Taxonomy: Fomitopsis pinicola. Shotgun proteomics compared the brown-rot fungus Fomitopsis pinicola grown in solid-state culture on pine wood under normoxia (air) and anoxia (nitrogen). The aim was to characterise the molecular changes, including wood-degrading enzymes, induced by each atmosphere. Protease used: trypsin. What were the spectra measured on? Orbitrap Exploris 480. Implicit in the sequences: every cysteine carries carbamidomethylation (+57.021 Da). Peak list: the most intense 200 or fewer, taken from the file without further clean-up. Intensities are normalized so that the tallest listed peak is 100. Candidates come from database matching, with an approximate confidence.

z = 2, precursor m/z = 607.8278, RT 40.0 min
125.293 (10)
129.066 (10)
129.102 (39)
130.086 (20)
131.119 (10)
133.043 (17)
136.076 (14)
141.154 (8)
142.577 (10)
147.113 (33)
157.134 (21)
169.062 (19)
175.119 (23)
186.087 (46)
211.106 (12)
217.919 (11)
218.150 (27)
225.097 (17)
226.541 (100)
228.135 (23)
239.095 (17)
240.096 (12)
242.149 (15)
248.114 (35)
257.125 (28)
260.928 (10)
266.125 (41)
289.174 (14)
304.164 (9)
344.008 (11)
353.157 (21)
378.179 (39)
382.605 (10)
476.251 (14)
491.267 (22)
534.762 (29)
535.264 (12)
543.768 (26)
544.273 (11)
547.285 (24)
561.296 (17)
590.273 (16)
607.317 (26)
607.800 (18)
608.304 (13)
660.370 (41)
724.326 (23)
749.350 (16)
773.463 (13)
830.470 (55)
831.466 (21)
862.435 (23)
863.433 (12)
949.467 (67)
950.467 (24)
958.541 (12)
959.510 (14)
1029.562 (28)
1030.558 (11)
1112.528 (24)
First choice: GQAQGLLAVSDR 99%
Theoretical neutral mass: 1213.6415 Da
Error: -0.4 ppm
Explained intensity: 25%
Backbone bonds with an ion: 8 of 11
Measured neutral mass: 1213.641 Da
Stretches of unproven order: G1-Q2, V9-D11
Annotation:
830.470: y8
186.087: b2
660.370: y6
257.125: b3
1029.562: y10
547.285: y5
175.119: y1
831.466: y8 isotope
169.062: b2-NH3
476.251: y4
773.463: y7
958.541: y9
1030.558: y10 isotope